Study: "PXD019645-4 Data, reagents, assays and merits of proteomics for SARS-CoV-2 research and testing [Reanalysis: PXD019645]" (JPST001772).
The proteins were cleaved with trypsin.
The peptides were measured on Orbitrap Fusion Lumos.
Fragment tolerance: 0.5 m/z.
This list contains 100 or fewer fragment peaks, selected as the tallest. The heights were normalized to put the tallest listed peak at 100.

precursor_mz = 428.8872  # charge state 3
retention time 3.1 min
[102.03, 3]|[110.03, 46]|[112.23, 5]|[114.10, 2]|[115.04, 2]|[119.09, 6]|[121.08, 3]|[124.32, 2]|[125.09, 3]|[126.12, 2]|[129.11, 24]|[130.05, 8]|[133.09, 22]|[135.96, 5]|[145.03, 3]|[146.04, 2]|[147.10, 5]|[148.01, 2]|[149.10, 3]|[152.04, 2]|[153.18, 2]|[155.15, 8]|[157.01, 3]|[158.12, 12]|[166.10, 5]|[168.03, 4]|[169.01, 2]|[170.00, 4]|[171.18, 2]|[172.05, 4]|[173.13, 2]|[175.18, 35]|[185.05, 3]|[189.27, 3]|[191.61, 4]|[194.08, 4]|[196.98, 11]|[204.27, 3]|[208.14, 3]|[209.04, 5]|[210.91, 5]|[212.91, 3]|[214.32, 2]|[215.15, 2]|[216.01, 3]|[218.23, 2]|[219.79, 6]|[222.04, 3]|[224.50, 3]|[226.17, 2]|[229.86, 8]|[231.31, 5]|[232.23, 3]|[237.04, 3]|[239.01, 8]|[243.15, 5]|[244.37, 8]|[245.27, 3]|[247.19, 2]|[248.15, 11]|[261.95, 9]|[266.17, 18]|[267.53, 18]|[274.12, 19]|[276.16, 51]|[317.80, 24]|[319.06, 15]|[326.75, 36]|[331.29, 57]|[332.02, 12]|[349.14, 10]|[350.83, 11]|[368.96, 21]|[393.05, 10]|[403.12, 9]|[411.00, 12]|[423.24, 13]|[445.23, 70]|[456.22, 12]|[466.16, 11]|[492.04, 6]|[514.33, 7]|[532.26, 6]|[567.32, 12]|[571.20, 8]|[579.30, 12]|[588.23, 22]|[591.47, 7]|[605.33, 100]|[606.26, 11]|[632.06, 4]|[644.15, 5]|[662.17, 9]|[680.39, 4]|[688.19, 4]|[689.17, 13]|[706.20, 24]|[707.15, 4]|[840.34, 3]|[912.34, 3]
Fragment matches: 175.18 y1 | 274.12 y2 | 331.29 y3 | 445.23 y4 | 605.33 y5 | 706.20 y6 | 266.17 b2 | 466.16 b4 | 579.30 b5 | 680.39 b6 | 840.34 b7 | 158.12 y1-NH3 | 248.15 b2-H2O | 319.06 b8^3 or b3-H2O | 423.24 precursor-H2O^3 | 110.03 immonium H | 606.26 y5 iso1 | 707.15 y6 iso1
Candidate: HKAELTC[Carbamidomethyl]NGVR
Confidence: firm, 99%
PTMs: carbamidomethylation on C7 | Formula: C52H89N19O17S | Error: -0.5 ppm | Observed mass: 1283.640 Da